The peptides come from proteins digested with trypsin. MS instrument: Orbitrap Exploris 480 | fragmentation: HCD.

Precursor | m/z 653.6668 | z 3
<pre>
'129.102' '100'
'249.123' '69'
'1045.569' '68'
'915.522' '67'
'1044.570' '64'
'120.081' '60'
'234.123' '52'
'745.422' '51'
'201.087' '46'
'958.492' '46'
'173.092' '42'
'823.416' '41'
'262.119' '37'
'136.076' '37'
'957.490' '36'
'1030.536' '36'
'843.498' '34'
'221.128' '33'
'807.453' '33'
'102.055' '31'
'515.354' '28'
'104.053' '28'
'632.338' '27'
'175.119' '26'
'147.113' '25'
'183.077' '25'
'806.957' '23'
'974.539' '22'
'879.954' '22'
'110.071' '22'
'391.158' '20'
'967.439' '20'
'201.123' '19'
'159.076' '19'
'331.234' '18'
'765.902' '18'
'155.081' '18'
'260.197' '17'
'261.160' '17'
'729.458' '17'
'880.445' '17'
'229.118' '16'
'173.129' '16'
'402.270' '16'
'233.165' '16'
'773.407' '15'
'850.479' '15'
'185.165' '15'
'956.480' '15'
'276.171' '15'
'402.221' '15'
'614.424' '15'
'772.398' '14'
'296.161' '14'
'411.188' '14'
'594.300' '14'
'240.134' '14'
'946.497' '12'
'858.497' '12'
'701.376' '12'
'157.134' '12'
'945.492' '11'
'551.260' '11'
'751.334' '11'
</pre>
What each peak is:
102.055	a_1
104.053	Imm-M
129.102	y_1-H2O
147.113	y_1
173.092	a_2
183.077	b_2-H2O
201.087	b_2
260.197	y_2
296.161	b_3-H2O
331.234	y_3
402.270	y_4
411.188	b_4-H2O
515.354	y_5
614.424	y_6
701.376	y_13²⁺
729.458	y_7
765.902	y_14²⁺
823.416	y_15²⁺
843.498	y_8
879.954	y_16²⁺
967.439	b_9-H2O
974.539	y_9
1045.569	y_10
Proposed sequence: EALDENNKAMNDVLAALK, 0.99
Formula: C82H139N23O30S; Calculated monoisotopic mass: 1957.9779 Da; Mass error: +0.3 ppm; Bonds covered: 14 of 17; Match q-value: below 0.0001; Observed mass: 1957.979 Da; Residues whose order the peaks leave open: E1-A2, N6-K8
Further peaks fit a co-eluting peptide: NFEGIITNLER [z=2] - y_1 175.119, b_2 262.119, b_3 391.158, y_5 632.338, y_6 745.422, y_8 915.522, y_9 1044.570